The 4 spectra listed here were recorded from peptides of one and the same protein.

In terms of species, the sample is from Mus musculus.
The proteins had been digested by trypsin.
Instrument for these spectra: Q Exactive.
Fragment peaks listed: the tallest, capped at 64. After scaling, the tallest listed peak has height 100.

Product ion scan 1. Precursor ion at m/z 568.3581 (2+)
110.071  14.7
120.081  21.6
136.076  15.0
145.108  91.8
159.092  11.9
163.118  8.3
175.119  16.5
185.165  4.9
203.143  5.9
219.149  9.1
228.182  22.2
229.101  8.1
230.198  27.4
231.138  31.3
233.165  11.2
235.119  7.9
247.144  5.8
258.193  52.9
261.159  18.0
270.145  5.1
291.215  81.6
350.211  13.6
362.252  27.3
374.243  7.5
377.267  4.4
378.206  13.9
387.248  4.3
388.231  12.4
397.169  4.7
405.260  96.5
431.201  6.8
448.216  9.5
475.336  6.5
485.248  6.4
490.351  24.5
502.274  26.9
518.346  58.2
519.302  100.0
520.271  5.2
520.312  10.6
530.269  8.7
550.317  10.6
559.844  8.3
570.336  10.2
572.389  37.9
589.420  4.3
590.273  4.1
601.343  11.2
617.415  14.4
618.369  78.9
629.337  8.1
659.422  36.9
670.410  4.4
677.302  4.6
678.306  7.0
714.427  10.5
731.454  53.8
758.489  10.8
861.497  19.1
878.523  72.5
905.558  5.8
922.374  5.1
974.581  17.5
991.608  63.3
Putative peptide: [iTRAQ4plex]-LFLVNNK[iTRAQ4plex] - 0.99
Fragment ions: imm F = 120.081, cleaved tag = 145.108, a1 = 230.198, int. FL-CO = 233.165, b1 = 258.193, int. FL = 261.159, y1 = 291.215, a2 = 377.267, b2-H2O = 387.248, y2-NH3 = 388.231, b2 = 405.260, a3 = 490.351, y3-NH3 = 502.274, b3 = 518.346, y3 = 519.302, p-NH3++ = 559.844, a4 = 589.420, y4-NH3 = 601.343, b4 = 617.415, y4 = 618.369, b5-NH3 = 714.427, b5 = 731.454, y6-NH3 = 861.497, y6 = 878.523

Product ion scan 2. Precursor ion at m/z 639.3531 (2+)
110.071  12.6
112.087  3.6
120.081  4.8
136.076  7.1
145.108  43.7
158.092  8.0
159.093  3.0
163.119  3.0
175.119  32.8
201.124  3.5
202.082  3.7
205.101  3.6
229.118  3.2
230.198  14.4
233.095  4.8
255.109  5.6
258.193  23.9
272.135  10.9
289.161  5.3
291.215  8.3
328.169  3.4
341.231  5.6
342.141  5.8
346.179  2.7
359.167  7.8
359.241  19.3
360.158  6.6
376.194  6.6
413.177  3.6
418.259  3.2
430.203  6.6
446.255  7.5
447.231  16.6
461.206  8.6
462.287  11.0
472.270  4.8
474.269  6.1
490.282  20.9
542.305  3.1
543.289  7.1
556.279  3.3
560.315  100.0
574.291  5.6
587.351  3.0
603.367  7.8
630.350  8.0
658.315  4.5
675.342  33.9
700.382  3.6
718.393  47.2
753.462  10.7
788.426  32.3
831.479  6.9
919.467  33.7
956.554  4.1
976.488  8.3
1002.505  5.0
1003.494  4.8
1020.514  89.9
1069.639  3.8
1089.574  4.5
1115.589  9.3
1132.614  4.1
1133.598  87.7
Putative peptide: [iTRAQ4plex]-LTMLDIASNR - 0.99
Fragment ions: imm R-NH3 = 112.087, cleaved tag = 145.108, y1-NH3 = 158.092, y1 = 175.119, int. LD-CO = 201.124, int. SN = 202.082, int. TM-CO = 205.101, int. LD = 229.118, a1 = 230.198, int. TM = 233.095, b1 = 258.193, y2-NH3 = 272.135, y2 = 289.161, int. TML-H2O = 328.169, b2-H2O = 341.231, int. TML = 346.179, y3-NH3 = 359.167, b2 = 359.241, int. MLD = 360.158, y3 = 376.194, y4-NH3 = 430.203, y4 = 447.231, int. TMLD = 461.206, a3 = 462.287, b3-H2O = 472.270, b3 = 490.282, y5-H2O = 542.305, y5-NH3 = 543.289, y5 = 560.315, b4 = 603.367, p-H2O++ = 630.350, y6-NH3 = 658.315, y6 = 675.342, b5-H2O = 700.382, b5 = 718.393, y7 = 788.426, b6 = 831.479, y8 = 919.467, y9-H2O = 1002.505, y9-NH3 = 1003.494, y9 = 1020.514

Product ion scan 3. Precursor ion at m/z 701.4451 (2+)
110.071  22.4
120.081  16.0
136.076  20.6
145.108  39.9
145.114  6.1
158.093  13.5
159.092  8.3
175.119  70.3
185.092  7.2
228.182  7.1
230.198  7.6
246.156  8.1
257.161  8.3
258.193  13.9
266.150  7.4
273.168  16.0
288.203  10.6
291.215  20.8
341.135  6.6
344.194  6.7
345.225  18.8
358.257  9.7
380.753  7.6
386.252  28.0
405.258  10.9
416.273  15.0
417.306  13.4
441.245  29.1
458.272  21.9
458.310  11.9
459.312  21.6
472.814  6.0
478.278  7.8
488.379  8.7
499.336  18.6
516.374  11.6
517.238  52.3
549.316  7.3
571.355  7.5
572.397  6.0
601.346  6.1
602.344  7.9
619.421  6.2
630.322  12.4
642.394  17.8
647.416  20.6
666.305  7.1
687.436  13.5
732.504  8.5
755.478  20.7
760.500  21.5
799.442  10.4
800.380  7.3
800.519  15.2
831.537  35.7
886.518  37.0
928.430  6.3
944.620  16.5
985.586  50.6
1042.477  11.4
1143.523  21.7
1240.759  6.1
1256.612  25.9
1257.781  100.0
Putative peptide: [iTRAQ4plex]-K[iTRAQ4plex]VMLALPSVR - 0.99
Fragment ions: cleaved tag = 145.108, y1-NH3 = 158.093, y1 = 175.119, y2-NH3 = 257.161, y3-NH3 = 344.194, b5++ = 416.273, b1 = 417.306, y4-NH3 = 441.245, y4 = 458.272, b6++ = 472.814, a2 = 488.379, b2 = 516.374, y5 = 571.355, a3 = 619.421, y6 = 642.394, b3 = 647.416, a4 = 732.504, y7 = 755.478, b4 = 760.500, b5 = 831.537, y8 = 886.518, b6 = 944.620, y9 = 985.586

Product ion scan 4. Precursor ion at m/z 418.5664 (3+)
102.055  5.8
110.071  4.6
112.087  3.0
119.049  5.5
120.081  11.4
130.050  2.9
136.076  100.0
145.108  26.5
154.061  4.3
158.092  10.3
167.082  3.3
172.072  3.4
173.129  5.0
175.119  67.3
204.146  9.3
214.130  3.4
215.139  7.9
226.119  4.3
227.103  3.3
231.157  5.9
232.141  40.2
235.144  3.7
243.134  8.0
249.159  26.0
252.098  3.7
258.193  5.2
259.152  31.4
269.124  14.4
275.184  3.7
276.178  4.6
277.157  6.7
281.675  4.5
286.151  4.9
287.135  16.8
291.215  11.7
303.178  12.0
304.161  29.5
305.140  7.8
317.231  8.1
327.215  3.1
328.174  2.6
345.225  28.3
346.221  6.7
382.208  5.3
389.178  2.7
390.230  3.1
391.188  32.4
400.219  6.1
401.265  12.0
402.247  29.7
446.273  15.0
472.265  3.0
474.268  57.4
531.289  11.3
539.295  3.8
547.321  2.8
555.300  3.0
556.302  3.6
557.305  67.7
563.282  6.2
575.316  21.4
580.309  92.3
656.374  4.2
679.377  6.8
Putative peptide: [iTRAQ4plex]-SLETVYLER - 0.99
Fragment ions: imm E = 102.055, imm R-NH3 = 112.087, imm Y = 136.076, cleaved tag = 145.108, y1-NH3 = 158.092, y1 = 175.119, a1 = 204.146, int. LE-CO = 215.139, b1 = 232.141, int. LE = 243.134, int. YL-CO = 249.159, int. YL = 277.157, y2-H2O = 286.151, y2-NH3 = 287.135, y2 = 304.161, a2 = 317.231, b2-H2O = 327.215, b2 = 345.225, y3-NH3 = 400.219, a3 = 446.273, b3 = 474.268, a4 = 547.321, b4-H2O = 557.305, y4-NH3 = 563.282, b4 = 575.316, y4 = 580.309, b5-H2O = 656.374, y5 = 679.377

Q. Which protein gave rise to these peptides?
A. Protein phosphatase 1 regulatory subunit 7 (Ppp1r7, Q3UM45).

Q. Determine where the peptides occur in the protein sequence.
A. LFLVNNK (170-176), LTMLDIASNR (277-286), SLETVYLER (323-331), KVMLALPSVR (343-352).

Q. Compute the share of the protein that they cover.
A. They account for 36 of the protein's 361 residues (10%).